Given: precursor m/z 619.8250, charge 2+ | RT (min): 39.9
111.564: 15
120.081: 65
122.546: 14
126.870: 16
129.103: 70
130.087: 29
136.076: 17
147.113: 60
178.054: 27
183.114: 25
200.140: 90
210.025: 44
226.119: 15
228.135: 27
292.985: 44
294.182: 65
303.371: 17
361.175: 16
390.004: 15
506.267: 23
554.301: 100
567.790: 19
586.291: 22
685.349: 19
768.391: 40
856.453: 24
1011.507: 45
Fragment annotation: y1 +K at 147.11, y2 +F at 294.18, y4 +PY at 554.30, y6 +DV at 768.39, y8 +DK at 1011.51, y8 2+ at 506.27, b2 +NL at 228.14, b5 +DKD at 586.29, b6 +V at 685.35, y1-H2O at 129.10, y1-NH3 at 130.09, a2 at 200.14, F immonium at 120.08, Y immonium at 136.08
Candidate: NLDKDVPYFK
Confidence: secure
Modifications: none; Chemical formula: C58H87N13O17; Theoretical neutral mass: 1237.6343 Da; Bonds covered: 6 of 9; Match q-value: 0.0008; Measured neutral mass: 1237.635 Da; Residues whose order the peaks leave open: N1-L2, D3-K4, P7-Y8

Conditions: Protein cleavage by trypsin. Acquisition details: instrument Q Exactive, fragmentation HCD.